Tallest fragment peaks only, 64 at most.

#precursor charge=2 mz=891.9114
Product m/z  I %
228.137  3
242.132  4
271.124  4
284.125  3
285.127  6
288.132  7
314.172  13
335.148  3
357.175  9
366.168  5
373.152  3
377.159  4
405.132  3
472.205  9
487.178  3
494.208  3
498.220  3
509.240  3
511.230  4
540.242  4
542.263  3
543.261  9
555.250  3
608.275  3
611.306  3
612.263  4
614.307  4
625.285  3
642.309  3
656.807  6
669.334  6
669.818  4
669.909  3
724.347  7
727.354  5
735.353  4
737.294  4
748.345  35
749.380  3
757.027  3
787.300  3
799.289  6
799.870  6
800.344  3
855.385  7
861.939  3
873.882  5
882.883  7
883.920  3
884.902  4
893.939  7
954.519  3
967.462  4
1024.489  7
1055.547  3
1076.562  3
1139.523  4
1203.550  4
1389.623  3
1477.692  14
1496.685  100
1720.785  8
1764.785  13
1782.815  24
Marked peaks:
ion	m/z
b2	288.132
y2	335.148
y3	498.220
b5	543.261
y4	612.263
y13(2+)	748.345
y7	967.462
y8	1024.489
y9	1139.523
y13-H2O	1477.692
precursor	1782.815
Sequence: WTPSATN[Deamidated]GLELNYC[Carbamidomethyl]R
Est. probability: 99%
Modifications: deamidation on N7 and carbamidomethylation on C14
Error: +2.2 ppm
Explained intensity: 25%
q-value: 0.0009
Measured neutral mass: 1781.808 Da
Order not shown by the fragments: W1-T2, P3-A5, L9-L11, C14-R15

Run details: Experimental condition: extract: PBS wash with protease inhibitors. Enzyme: trypsin. Instrument for these spectra: timsTOF Pro.